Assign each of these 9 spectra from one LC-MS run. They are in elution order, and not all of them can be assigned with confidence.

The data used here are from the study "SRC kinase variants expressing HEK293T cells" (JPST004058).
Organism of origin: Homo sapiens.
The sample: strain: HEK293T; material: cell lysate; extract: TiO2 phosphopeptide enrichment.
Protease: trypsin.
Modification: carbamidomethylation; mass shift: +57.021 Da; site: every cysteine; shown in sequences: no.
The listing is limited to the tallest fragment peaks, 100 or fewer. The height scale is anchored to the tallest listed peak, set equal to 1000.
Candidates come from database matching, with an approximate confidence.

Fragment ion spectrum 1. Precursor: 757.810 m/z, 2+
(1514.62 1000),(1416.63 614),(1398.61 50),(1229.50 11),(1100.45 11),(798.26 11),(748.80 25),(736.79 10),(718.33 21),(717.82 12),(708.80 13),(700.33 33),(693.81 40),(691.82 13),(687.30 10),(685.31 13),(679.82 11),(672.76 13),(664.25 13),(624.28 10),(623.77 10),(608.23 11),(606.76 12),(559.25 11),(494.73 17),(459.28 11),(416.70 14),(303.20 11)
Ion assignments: 459.28: y3, 416.70: y6^2, 608.23: y9^2, 672.76: y10^2, 798.26: b7, 494.73: y8-H3PO4^2, 559.25: y9-H3PO4^2, 623.77: y10-H3PO4^2, 664.25: y10-NH3^2, 1514.62: prec
What it could be: {"AVEESS(+79.97)DEERQR": "50%", "AVEES(+79.97)SDEERQR": "40%"}
The fragments leave the site open.
Taxon: Homo sapiens | Neutral mass: 1513.605 Da

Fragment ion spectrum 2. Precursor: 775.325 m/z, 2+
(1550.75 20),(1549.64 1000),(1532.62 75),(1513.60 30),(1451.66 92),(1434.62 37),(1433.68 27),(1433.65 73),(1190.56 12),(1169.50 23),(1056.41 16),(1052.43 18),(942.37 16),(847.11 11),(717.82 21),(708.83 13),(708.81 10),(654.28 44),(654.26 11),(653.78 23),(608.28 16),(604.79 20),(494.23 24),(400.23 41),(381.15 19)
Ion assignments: 400.23: y3, 654.26: y5, 942.37: y8, 1056.41: y9, 1169.50: y10, 653.78: y11^2, 1434.62: y12, 381.15: b3, 494.23: b4, 608.28: b5, 604.79: y11-H3PO4^2, 1052.43: b10-H3PO4, 1549.64: prec
What it could be: {"DQHLNNSSSS(+79.97)PQR": "80%", "DQHLNNSSS(+79.97)SPQR": "15%"}
The fragments leave the site open.
Taxon: Homo sapiens | Neutral mass: 1548.635 Da

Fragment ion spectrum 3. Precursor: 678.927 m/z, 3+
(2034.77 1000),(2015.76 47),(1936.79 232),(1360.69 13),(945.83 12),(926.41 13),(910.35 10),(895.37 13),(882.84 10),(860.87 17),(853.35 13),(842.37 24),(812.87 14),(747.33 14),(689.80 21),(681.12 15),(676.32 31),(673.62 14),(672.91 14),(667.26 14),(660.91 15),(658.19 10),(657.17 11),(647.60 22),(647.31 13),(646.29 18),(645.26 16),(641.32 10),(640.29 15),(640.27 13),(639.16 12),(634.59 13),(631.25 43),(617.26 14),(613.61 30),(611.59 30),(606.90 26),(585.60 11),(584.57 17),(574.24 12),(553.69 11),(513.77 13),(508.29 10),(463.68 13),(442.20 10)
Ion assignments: 676.32: y6, 689.80: y11^2, 747.33: y12^2, 606.90: y15^3, 657.17: b6, 463.68: b8^2, 860.87: y15-H3PO4^2, 639.16: b6-H2O, 631.25: b11-H3PO4^2, 2034.77: prec
What it could be: {"SES(+79.97)GTDLREHS(+79.97)PSESEK": "55%", "S(+79.97)ESGTDLREHS(+79.97)PSESEK": "20%", "SESGT(+79.97)DLREHS(+79.97)PSESEK": "15%"}
The fragments leave the site open.
Taxon: Homo sapiens | Neutral mass: 2033.759 Da

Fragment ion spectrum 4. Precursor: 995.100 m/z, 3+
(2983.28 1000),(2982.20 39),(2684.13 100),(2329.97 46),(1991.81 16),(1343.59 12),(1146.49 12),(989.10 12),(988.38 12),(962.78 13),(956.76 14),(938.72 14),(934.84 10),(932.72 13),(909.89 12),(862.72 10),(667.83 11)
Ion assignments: 2329.97: y22, 2684.13: y26, 988.38: b20-H2O^2, 989.10: prec-H2O^3, 2983.28: prec
What it could be: {"VAEPGAEATSSTGEESGS(+79.97)EHPPAVPMHNK": "15%", "VAEPGAEATSSTGEES(+79.97)GSEHPPAVPMHNK": "10%", "VAEPGAEATSS(+79.97)TGEESGSEHPPAVPMHNK": "10%", "VAEPGAEATS(+79.97)STGEESGSEHPPAVPMHNK": "10%"}
The fragments leave the site open.
Neutral mass: 2982.278 Da

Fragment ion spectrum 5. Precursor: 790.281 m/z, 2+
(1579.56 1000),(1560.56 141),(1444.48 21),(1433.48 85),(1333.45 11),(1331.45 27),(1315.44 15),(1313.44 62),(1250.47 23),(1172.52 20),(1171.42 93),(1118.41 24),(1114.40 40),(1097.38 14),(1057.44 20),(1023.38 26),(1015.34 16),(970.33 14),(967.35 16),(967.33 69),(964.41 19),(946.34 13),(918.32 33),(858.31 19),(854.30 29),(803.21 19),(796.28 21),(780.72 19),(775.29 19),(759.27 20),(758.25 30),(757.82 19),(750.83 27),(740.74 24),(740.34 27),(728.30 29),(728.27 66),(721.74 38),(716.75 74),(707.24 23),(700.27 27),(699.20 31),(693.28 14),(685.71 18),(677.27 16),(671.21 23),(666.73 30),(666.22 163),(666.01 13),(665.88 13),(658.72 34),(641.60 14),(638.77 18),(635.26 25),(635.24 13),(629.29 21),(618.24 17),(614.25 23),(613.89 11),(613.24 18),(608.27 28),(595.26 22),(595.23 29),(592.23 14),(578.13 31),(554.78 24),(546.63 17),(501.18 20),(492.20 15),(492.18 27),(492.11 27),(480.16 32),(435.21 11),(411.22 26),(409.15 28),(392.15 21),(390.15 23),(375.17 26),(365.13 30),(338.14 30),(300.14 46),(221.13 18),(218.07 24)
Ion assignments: 635.24: y5, 967.33: y8, 1114.40: y9, 1171.42: y10, 1331.45: y11, 666.22: y11^2, 716.75: y12^2, 409.15: b3, 613.24: b5, 728.27: b6, 1097.38: y9-NH3, 1313.44: y11-H2O, 595.23: b5-H2O, 700.27: a6, 1579.56: prec
What it could be: {"FTCGFDGCGSTY(+79.97)K": "65%", "FTCGFDGCGS(+79.97)TYK": "30%"}
The fragments leave the site open.
Taxon: Homo sapiens | Neutral mass: 1578.547 Da

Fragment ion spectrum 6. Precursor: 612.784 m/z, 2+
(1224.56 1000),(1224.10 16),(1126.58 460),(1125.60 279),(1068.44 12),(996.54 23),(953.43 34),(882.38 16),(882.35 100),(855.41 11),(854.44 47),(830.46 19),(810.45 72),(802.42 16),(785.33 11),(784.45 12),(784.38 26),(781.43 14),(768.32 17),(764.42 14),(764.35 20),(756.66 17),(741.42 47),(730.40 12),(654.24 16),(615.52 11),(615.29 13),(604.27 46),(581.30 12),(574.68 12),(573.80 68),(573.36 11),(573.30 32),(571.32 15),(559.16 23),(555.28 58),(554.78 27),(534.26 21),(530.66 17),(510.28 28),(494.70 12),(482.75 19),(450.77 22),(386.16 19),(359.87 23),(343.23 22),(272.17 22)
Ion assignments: 272.17: y2, 571.32: y5, 741.42: y7, 1068.44: y9, 654.24: b5, 882.35: b7, 810.45: y8-H3PO4, 386.16: b3-H3PO4, 784.38: b7-H3PO4, 855.41: b8-H3PO4, 604.27: prec-NH3^2
What it could be: {"RCS(+79.97)GLLDAPR": "90%"}
PTMs: phosphorylation on S3 | Formula: C46H82N17O18PS | Bond coverage: 5 of 9 | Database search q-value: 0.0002 | Taxon: Homo sapiens | Neutral mass: 1223.553 Da | Residues the ladder does not order: C2-S3, G4-L5, L6-D7, P9-R10

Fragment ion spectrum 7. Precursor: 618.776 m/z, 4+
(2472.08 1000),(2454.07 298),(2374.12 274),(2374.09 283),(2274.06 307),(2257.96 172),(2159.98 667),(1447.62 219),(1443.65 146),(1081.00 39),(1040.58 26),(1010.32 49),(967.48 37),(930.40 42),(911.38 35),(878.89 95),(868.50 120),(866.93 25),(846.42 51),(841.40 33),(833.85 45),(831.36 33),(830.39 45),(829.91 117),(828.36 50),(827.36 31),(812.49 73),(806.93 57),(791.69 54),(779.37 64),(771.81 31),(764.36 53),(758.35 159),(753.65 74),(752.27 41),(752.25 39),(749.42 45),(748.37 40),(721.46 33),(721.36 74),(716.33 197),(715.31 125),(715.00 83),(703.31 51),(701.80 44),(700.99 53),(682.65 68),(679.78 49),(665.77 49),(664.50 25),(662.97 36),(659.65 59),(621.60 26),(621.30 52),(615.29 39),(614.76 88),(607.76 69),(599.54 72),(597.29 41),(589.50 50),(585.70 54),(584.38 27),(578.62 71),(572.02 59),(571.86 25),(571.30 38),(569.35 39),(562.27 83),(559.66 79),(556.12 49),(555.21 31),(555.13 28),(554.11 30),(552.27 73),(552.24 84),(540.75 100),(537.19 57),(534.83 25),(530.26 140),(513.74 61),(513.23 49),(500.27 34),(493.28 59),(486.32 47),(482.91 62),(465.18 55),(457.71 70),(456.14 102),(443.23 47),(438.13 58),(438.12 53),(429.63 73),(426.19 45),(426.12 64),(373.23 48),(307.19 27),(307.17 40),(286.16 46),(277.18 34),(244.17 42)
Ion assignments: 530.26: y4, 716.33: y5, 831.36: y6, 513.23: y8^2, 597.29: y10^2, 482.91: y12^3, 2257.96: y18, 1447.62: b12, 878.89: b15^2, 426.19: y3-NH3, 911.38: y7-NH3, 2159.98: y18-H3PO4, 679.78: b11-H2O^2, 715.31: b12-H2O^2, 829.91: b15-H3PO4^2, 2472.08: prec, 513.74: y8^2+i
What it could be: {"TLDS(+79.97)DEERPRPAPPDWSHMR": "80%", "T(+79.97)LDSDEERPRPAPPDWSHMR": "10%"}
The fragments leave the site open.
Taxon: Homo sapiens | Neutral mass: 2471.075 Da

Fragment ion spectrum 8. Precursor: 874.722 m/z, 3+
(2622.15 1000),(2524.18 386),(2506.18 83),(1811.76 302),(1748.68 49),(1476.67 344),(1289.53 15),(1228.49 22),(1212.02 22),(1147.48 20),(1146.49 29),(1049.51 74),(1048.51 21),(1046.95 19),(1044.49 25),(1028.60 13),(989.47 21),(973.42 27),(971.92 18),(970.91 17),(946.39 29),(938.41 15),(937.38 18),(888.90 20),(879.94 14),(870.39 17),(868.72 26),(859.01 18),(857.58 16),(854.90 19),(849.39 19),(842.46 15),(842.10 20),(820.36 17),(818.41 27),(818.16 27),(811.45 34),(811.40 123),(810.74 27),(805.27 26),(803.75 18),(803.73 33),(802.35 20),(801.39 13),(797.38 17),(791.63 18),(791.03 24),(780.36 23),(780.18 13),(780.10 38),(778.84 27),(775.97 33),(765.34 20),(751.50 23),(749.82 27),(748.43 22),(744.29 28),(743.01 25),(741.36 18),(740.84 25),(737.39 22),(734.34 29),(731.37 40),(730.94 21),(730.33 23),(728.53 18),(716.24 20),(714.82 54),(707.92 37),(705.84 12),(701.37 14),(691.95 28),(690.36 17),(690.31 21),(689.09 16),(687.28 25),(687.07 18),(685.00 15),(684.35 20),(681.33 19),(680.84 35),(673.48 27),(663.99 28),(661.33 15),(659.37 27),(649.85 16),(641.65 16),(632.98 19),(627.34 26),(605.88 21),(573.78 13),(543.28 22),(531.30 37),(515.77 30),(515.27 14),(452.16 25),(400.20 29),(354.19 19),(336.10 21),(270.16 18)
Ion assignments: 531.30: y4, 731.37: y6, 818.41: y7, 690.31: y12^2, 1476.67: y13, 1811.76: y16, 970.91: y17^2, 1212.02: y22^2, 811.40: b8, 1146.49: b11, 946.39: b18^2, 801.39: y7-NH3, 730.33: y13-NH3^2, 780.36: y14-H3PO4^2, 820.36: y14-H2O^2, 1048.51: b11-H3PO4, 937.38: b18-H2O^2, 973.42: b19-NH3^2, 868.72: prec-H2O^3, 2622.15: prec, 336.10: int(PGT(+79.97))
What it could be: {"KAPAGQEEPGT(+79.97)PPSS(+79.97)PLSAEQLDR": "70%", "KAPAGQEEPGT(+79.97)PPS(+79.97)SPLSAEQLDR": "15%"}
The fragments leave the site open.
Taxon: Homo sapiens | Neutral mass: 2621.144 Da

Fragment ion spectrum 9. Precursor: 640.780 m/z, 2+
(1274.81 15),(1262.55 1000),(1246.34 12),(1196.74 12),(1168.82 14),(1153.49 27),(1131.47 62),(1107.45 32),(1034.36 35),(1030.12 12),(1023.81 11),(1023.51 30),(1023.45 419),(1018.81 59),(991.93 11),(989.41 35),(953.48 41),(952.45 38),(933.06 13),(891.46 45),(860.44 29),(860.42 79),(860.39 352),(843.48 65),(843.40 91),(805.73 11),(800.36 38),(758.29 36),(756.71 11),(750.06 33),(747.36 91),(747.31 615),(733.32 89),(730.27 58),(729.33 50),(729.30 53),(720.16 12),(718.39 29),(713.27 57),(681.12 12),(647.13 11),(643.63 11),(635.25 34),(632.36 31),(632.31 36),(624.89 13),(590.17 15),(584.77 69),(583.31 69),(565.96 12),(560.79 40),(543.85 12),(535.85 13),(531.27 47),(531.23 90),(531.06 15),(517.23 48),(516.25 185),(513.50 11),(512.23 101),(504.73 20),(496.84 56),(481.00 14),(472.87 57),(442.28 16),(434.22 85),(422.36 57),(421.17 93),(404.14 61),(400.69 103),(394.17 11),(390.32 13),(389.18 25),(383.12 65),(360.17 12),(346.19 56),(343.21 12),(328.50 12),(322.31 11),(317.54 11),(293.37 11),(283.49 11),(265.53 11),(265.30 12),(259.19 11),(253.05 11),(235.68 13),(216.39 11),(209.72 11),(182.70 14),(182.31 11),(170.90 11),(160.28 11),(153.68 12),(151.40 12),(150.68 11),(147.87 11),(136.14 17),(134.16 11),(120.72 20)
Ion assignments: 531.23: y3, 747.31: y5, 860.39: y6, 1023.45: y7, 512.23: y7^2, 421.17: b3, 729.30: y5-H2O, 730.27: y5-NH3, 404.14: b3-NH3, 516.25: b4-H2O, 517.23: b4-NH3
What it could be: {"QEYLDTLY(+79.97)R": "95%"}
PTMs: phosphorylation on Y8 | Formula: C54H82N13O21P | Bond coverage: 4 of 8 | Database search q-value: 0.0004 | Taxon: Homo sapiens | Neutral mass: 1279.545 Da | Residues the ladder does not order: Q1-E2, D5-T6, L7-R9